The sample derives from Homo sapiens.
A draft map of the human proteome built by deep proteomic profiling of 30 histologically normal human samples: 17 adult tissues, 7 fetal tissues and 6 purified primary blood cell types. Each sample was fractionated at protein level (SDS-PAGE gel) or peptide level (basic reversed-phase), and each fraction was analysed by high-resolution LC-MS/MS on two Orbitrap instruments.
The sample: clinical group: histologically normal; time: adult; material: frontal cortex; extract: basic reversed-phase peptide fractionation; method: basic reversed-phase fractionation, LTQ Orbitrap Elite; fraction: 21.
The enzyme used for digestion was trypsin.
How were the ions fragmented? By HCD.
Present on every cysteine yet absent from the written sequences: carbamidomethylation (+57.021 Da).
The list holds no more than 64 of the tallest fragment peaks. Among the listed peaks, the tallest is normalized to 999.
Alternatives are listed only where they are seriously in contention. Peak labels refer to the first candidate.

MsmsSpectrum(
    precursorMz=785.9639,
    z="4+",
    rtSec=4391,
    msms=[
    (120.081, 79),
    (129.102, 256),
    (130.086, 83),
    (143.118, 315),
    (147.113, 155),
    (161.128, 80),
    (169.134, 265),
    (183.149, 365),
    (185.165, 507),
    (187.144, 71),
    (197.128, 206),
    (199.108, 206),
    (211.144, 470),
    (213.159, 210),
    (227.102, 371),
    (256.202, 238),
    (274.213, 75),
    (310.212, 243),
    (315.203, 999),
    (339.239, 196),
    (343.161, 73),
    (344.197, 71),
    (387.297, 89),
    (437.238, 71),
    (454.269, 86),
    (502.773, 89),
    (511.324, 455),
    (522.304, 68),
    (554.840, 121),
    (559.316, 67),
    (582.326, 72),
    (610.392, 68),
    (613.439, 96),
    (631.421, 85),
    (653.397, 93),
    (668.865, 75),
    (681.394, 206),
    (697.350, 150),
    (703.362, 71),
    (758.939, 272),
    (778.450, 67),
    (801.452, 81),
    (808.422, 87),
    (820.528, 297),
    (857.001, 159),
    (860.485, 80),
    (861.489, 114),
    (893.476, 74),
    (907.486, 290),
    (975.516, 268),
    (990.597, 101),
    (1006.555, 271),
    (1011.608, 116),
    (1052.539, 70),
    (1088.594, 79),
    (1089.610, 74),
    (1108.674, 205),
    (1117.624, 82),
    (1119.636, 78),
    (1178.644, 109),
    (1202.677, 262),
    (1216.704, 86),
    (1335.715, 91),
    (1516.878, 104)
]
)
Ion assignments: y3 (315.203), a2 (185.165), y5 (511.324), y8 (820.528), y14 2+ (758.939), y1-H2O (129.102), b3 (310.212), b2 (213.159), int PLKN(deam)QV (681.394), int PLK (339.239), y16 2+ (857.001), y1 (147.113), int PLKDQD (697.350), y19 2+ (1011.608), y11 (1178.644), y14 (1516.878), b11 (1216.704), int PLKN(deam) (454.269), y1-NH3 (130.086), b10 (1119.636), int N(deam)QV (343.161), int PLKN(deam)Q (582.326), int PEPL (437.238), y6 (610.392)
Possible sequences: {"IVPEPLKN(deam)QVPIVPVPLKDQDPLVPVPAK": "tentative", "IVPEPLKNQ(deam)VPIVPVPLKDQDPLVPVPAK": "speculative"}
These differ only in where the modification sits.
From protein: Microtubule-associated protein 6 (MAP6, Q96JE9)
Protein positions: 741-769
Taxon: Homo sapiens
Measured neutral mass: 3139.826 Da